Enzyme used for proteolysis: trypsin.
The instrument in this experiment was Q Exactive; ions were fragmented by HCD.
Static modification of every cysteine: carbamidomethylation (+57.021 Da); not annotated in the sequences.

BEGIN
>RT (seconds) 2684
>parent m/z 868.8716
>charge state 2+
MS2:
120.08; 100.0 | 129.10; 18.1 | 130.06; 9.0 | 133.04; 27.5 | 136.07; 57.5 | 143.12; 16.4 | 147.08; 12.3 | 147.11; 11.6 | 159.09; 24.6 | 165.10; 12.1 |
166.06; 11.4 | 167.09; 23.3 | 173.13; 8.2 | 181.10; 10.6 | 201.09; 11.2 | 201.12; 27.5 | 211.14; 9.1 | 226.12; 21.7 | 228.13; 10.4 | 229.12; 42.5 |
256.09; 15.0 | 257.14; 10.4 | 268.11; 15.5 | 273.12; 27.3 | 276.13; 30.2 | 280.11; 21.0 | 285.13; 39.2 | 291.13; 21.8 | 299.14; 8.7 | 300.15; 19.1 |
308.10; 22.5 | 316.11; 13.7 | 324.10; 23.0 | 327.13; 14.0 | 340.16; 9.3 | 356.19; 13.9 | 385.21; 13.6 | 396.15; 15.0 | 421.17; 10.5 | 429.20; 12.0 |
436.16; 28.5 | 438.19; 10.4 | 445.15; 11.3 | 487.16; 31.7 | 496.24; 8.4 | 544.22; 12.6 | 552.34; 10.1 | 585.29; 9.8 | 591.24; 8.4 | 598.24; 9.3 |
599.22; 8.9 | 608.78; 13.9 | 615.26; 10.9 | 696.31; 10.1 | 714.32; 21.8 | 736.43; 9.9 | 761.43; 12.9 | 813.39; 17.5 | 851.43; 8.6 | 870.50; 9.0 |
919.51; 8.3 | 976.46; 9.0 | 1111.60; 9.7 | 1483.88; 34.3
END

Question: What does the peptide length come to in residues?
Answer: 15 residues long.

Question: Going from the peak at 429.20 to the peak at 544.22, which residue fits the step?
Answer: gap=115.02; residue=aspartate (D); residue mass=115.03

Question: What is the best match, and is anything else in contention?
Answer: VEAEDLGVYYCFQGS (firm)

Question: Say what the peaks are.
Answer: immonium F 120.08; immonium C(cam) 133.04; immonium Y 136.07; a2 201.12; b2 229.12; y3-H2O 273.12; y3 291.13; b3 300.15; int. AED 316.11; int. DLGV 385.21; y4-NH3 421.17; b4 429.20; int. CFQ 436.16; y4 438.19; int. EAED 445.15; int. YYC 487.16; b5 544.22; b7-H2O 696.31; b7 714.32; b8 813.39; b9 976.46

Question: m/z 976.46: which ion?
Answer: The peak at m/z 976.46 belongs to b9, i.e. the first 9 residues (VEAEDLGVY), charge 1+.

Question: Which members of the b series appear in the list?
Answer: b2, b3, b4, b5, b7, b8 and b9.

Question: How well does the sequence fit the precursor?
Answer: The calculated m/z comes out at 868.8773, for an error of -6.5 ppm.